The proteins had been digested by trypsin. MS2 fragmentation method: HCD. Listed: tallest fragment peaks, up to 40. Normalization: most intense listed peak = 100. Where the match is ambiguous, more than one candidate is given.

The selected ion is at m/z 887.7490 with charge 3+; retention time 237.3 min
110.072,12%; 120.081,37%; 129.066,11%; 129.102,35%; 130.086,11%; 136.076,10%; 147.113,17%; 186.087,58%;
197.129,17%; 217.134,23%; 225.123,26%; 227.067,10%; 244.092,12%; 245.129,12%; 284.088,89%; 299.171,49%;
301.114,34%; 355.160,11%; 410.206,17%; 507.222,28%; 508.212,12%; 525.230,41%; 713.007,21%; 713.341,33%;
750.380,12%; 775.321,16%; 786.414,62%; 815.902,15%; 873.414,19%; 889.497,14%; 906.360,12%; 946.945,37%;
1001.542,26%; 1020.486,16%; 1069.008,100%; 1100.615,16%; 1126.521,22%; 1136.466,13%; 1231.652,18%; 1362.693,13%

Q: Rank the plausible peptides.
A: [Gln->pyro-Glu]-QLGQDPFFDMHMMVSKPEQWVK
Confidence: almost certain

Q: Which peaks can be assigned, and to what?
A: 110.072 Imm-H | 120.081 Imm-F | 129.102 y1-H2O | 130.086 y1-NH3 | 147.113 y1 | 186.087 GQ internal | 197.129 a2 | 217.134 PF-CO internal | 225.123 b2 | 244.092 QD internal | 245.129 PF internal | 299.171 LGQ internal | 301.114 GQD internal | 355.160 PEQ internal | 410.206 b4 | 507.222 b5-H2O | 525.230 b5 | 750.380 y12 2+ | 775.321 PFFDMH internal | 786.414 y6 | 815.902 y13 2+ | 873.414 y14 2+ | 946.945 y15 2+ | 1001.542 y8 | 1020.486 y16 2+ | 1069.008 y17 2+ | 1100.615 y9 | 1126.521 y18 2+ | 1231.652 y10 | 1362.693 y11

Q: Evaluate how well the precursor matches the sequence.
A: Calculation gives m/z 887.7481, hence an error of +1.0 ppm.

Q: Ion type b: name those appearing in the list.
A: b2, b4 and b5.

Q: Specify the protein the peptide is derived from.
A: Ribulose-phosphate 3-epimerase (RPE, Q96AT9), residues 60 to 81 (shared; other genes: 1).